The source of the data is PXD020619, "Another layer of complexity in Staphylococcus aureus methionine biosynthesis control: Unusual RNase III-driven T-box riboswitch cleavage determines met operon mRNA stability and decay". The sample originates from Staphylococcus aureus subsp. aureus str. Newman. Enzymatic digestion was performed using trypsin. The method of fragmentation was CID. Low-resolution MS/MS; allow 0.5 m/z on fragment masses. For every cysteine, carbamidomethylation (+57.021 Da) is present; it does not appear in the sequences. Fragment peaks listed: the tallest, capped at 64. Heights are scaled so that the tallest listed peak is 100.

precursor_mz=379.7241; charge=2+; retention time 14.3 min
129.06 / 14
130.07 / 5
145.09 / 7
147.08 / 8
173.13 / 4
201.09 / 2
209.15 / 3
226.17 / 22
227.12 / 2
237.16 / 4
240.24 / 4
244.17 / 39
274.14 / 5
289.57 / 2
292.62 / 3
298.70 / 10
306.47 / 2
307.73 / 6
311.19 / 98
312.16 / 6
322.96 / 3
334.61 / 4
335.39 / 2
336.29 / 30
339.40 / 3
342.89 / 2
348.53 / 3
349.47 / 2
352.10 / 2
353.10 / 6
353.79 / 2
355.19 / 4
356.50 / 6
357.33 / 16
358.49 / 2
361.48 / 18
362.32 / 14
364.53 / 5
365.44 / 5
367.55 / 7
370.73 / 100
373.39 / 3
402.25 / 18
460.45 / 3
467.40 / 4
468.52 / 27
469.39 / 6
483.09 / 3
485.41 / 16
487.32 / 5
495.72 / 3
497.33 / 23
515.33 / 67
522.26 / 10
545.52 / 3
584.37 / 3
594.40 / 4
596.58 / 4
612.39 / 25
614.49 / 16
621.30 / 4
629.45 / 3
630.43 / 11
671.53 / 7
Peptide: SGEKIPK
Certainty: 99%
Modified residues: none; Elemental formula: C33H59N9O11; Calculated monoisotopic mass: 757.4334 Da; Mass error: +0.3 ppm; Backbone bonds with an ion: 6 of 6; Organism: Staphylococcus aureus; Measured neutral mass: 757.434 Da; Order not fixed by the main ion series: none
Identified fragments: 129.06 -> y(1)-H2O | 145.09 -> b(2) | 147.08 -> y(1) | 226.17 -> y(2)-H2O | 244.17 -> y(2) | 274.14 -> b(3) | 336.29 -> y(6)++ | 357.33 -> y(3) | 358.49 -> y(3) isotope | 370.73 -> parent-H2O++ | 402.25 -> b(4) | 485.41 -> y(4) | 497.33 -> b(5)-H2O | 515.33 -> b(5) | 594.40 -> b(6)-H2O | 612.39 -> b(6) | 614.49 -> y(5) | 671.53 -> y(6)